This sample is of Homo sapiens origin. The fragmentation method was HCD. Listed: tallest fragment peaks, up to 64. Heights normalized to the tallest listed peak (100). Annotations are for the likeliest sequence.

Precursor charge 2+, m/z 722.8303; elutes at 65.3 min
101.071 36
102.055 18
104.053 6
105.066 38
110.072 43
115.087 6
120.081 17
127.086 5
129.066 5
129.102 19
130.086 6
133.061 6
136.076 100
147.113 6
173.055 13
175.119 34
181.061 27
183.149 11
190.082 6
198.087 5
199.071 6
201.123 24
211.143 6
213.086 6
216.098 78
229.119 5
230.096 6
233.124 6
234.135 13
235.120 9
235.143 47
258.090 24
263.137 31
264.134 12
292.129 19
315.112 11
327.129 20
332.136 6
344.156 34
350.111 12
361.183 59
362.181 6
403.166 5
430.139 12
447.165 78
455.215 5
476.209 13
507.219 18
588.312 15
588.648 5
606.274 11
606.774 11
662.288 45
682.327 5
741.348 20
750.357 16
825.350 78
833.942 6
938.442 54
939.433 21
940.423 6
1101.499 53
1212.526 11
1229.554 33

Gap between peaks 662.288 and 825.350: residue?
A gap of 163.062 fits tyrosine (Y), residue mass 163.063.

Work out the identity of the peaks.
101.071 -> immonium Q, 102.055 -> immonium E, 136.076 -> immonium Y, 173.055 -> internal DG, 175.119 -> y1+, 198.087 -> b2-H2O+, 199.071 -> b2-NH3+, 216.098 -> b2+, 264.134 -> internal QY-CO, 292.129 -> internal QY, 327.129 -> b3-NH3+, 344.156 -> b3+, 361.183 -> y3+, 476.209 -> y4+, 507.219 -> b4+, 606.274 -> y9-H2O++, 606.774 -> y9-NH3++, 662.288 -> y5+, 825.350 -> y6+, 938.442 -> y7+, 1101.499 -> y8+, 1212.526 -> y9-NH3+, 1229.554 -> y9+

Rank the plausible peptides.
SQQYLYWDGER
Match probability: 0.99